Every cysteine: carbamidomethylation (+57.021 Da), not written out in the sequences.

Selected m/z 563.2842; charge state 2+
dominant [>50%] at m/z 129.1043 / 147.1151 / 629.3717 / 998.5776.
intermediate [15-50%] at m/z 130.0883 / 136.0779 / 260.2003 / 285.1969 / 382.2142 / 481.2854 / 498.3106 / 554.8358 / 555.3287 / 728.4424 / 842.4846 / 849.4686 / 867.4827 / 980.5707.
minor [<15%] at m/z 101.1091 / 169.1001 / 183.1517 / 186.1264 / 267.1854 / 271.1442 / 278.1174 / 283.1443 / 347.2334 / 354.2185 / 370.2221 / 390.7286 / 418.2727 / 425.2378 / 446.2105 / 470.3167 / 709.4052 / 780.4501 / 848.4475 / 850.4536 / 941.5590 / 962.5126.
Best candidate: YNEDTLAATK
Confidence: about even
Annotated peaks: y1-NH3 (130.0883) | imm(Y) (136.0779) | y1 (147.1151) | b2 (278.1174) | y8 (848.4475)

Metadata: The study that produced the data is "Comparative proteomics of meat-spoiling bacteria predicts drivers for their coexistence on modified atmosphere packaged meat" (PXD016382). Sample conditions: material: bacterial cells; medium: meat simulation medium; time: exponential growth phase. The proteins had been digested by trypsin. Measured on Q Exactive HF-X (HCD).